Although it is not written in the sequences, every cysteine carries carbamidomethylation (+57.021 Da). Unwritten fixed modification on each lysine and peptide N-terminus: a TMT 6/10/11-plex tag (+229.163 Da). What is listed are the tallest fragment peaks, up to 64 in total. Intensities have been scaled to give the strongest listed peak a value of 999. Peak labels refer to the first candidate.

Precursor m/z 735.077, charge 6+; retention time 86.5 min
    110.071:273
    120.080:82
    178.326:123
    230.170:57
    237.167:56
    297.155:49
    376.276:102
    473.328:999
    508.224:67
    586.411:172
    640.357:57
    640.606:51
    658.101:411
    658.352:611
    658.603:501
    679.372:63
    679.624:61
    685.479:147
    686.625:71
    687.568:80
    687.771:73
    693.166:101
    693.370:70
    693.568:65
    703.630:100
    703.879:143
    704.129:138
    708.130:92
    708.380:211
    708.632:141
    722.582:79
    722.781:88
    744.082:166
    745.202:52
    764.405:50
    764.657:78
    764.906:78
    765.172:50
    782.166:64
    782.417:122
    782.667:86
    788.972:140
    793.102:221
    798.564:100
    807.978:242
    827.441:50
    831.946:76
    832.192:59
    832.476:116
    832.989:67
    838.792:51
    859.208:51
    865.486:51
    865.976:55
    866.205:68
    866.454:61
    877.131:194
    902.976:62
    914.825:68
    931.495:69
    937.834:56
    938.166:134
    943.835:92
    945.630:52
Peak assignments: 110.071 [imm(H)], 120.080 [imm(F)], 230.170 [intact tag], 237.167 [y2++], 297.155 [PQA internal], 376.276 [y1+], 473.328 [y2+], 586.411 [y3+], 640.357 [y29^6], 685.479 [y4+], 744.082 [b15+++], 788.972 [y12++], 793.102 [b16+++], 798.564 [y5+], 807.978 [b10++], 838.792 [b17+++], 865.486 [b11++], 877.131 [b18+++], 914.825 [b19+++], 943.835 [b20+++], 945.630 [y6+]
Putative peptide: EIPAKIIFEDDRCLAFHDISPQAPTHFLVIPK
Est. probability: 90%
Mods: only the fixed ones
Elemental formula: C196[13C]12H325N46[15N]3O53S
Calculated mass: 4404.4277 Da
Explained intensity: 41%
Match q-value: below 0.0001
Source protein: Adenosine 5'-monophosphoramidase HINT1 (HINT1, P49773)
Location: 26-57
Species: Homo sapiens
Order not shown by the fragments: E1-P3, A4-D10, R12-A15, P21-H26

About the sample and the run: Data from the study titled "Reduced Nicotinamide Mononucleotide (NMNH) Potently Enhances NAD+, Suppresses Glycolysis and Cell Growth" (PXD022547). Derived from Homo sapiens. Protein cleavage by trypsin. Instrument used: Orbitrap Fusion Lumos. Fragmentation used: HCD.